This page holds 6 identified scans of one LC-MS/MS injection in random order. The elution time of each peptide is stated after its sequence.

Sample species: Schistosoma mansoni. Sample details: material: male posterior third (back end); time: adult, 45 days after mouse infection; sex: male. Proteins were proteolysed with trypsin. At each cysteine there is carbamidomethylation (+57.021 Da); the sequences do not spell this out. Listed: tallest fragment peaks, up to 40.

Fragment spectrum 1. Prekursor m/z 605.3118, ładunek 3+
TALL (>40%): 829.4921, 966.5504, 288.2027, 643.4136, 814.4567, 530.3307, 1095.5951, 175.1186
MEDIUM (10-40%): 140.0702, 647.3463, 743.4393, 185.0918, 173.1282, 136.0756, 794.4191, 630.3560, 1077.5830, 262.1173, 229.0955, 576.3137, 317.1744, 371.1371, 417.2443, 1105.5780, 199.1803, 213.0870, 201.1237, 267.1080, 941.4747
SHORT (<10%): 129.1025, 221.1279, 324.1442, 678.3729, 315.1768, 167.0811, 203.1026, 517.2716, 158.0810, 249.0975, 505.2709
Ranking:
1. ETFNNLEHWLLELR [confident]
Explained peaks:
175.12,y1
203.10,a2
213.09,b2-H2O
249.10,internal EH-H2O
262.12,internal FN
267.11,internal EH
288.20,y2
324.14,internal HW
417.24,y3
530.33,y4
643.41,y5
829.49,y6
966.55,y7
1077.58,y8-H2O
1095.60,y8
tR = 182.9 min

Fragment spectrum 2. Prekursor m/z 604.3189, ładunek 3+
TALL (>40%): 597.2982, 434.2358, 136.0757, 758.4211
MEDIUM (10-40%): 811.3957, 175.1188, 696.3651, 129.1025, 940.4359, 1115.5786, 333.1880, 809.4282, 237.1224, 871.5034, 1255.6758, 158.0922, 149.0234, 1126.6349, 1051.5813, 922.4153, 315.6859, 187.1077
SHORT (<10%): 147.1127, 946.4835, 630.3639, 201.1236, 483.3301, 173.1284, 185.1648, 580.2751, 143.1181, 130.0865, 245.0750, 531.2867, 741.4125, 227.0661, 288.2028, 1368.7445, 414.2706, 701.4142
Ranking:
1. KLLQM[+15.9949]AGIEDVYTSAR [confident]
Explained peaks:
136.08,immonium Y
158.09,y1-NH3
175.12,y1
227.07,internal ED-H2O
245.08,internal ED
315.69,b5++
333.19,y3
434.24,y4
483.33,b4
580.28,y5-NH3
597.30,y5
630.36,b5
696.37,y6
758.42,b7
811.40,y7
871.50,b8
940.44,y8
1051.58,b10-CH4SO
1115.58,b10
tR = 87.7 min

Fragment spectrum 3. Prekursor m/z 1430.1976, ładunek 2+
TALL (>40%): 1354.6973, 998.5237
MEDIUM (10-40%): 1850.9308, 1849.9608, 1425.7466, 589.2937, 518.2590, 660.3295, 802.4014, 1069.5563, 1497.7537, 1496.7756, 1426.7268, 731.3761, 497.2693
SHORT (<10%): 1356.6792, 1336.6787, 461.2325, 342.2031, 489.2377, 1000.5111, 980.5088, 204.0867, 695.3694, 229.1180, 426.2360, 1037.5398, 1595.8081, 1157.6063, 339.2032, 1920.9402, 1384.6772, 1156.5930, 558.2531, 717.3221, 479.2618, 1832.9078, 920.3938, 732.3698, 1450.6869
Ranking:
1. DLLM[+15.9949]SM[+15.9949]GSAAPSAVAAPTSAPVAAAAGGGAEK [confident]
Explained peaks:
229.12,b2
339.20,internal VAAP
342.20,b3
426.24,internal PSAVA
461.23,y5
489.24,b4
497.27,internal PSAVAA
518.26,y6
558.25,b5-H2O
589.29,y7
660.33,y8
731.38,y9
802.40,y10
920.39,b9-H2O
980.51,y12-H2O
998.52,y12
1069.56,y13
1156.59,y14
1157.61,y14 isotope
1336.68,y16-H2O
1354.70,y16
1425.75,y17
1496.78,y18
1595.81,y19
1850.93,y22
tR = 118.9 min

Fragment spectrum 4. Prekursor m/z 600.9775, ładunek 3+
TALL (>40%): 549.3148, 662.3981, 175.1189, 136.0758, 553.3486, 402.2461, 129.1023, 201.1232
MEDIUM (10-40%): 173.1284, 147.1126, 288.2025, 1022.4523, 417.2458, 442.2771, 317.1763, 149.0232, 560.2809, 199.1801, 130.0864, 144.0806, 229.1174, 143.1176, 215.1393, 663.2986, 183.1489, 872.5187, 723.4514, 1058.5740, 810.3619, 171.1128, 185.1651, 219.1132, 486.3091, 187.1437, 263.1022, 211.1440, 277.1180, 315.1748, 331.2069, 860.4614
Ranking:
1. KFEEEFETVIFAVGR [confident]
Explained peaks:
175.12,y1
331.21,y3
402.25,y4
549.31,y5
662.40,y6
663.30,b5
810.36,b6
1022.45,b8-H2O
tR = 156.1 min

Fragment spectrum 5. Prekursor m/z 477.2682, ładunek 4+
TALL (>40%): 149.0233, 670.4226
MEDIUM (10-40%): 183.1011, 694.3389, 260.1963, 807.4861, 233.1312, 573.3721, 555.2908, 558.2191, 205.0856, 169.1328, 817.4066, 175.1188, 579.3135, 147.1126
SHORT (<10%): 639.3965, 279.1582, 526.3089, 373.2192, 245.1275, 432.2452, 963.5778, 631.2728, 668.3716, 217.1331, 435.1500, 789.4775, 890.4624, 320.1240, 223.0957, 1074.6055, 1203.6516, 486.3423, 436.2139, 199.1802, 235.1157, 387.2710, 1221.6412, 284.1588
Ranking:
1. QAKPFLEEGVHPSVIVR [confident]
Explained peaks:
175.12,y1
284.16,internal PSV
387.27,y3
486.34,y4
555.29,b5-NH3
573.37,y5
668.37,b6-NH3
670.42,y6
789.48,y7-H2O
807.49,y7
963.58,y9
1074.61,y10-H2O
1203.65,y11-H2O
1221.64,y11
tR = 79.3 min

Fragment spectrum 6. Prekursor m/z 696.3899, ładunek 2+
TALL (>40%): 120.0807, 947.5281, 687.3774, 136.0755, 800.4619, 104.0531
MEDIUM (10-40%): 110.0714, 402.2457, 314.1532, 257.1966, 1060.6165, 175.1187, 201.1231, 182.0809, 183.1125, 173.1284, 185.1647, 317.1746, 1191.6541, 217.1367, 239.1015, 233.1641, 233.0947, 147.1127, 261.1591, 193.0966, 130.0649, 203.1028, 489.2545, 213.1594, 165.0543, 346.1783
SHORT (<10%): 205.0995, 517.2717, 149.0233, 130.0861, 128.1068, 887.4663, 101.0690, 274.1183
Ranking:
1. VTMLFLGLDNIR [confident]
Explained peaks:
104.05,immonium M
120.08,immonium F
173.13,a2
175.12,y1
183.11,b2-H2O
201.12,b2
205.10,internal TM-CO
233.09,internal TM
233.16,internal LF-CO
261.16,internal LF
314.15,b3-H2O
346.18,internal TML
402.25,y3
517.27,y4
687.38,y6
800.46,y7
947.53,y8
1060.62,y9
1191.65,y10
tR = 162.8 min